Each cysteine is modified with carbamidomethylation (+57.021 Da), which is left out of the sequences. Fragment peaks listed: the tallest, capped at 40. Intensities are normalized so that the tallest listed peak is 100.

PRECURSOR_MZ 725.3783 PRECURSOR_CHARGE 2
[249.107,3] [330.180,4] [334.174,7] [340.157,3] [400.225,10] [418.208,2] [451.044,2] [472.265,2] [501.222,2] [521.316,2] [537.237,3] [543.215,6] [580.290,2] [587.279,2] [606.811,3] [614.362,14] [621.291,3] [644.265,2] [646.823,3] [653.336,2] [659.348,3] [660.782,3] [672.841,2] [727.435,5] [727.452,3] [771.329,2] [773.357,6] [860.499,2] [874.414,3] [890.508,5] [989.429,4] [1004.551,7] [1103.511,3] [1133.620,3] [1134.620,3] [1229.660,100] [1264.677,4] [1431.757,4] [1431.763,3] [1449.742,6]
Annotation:
400.225 y4
614.362 y6
727.452 y7
890.508 y8
1004.551 y9
1229.660 y12
543.215 b6-NH3
1449.742 prec
Sequence: GYPGANYLTLGAPR
Match confidence: 90%
Mods: none | Elemental formula: C66H100N18O19 | Theoretical neutral mass: 1448.7412 Da | Mass error: +0.6 ppm | Share of listed intensity explained: 61% | Bonds covered: 6 of 13 | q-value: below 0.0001 | From protein: TonB-dependent receptor (CCNA_03023, A0A0H3CAJ6) | Species: Caulobacter vibrioides | Precursor neutral mass: 1448.742 Da | Order not shown by the fragments: G1-Y2, P3-A5, T9-L10, G11-R14

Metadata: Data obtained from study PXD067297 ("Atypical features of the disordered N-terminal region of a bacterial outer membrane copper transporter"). The specimen is from Caulobacter vibrioides NA1000. The sample: strain: NA1000; medium: PYE. Digestion was done with trypsin. The mass spectrometer used for acquisition was timsTOF Pro.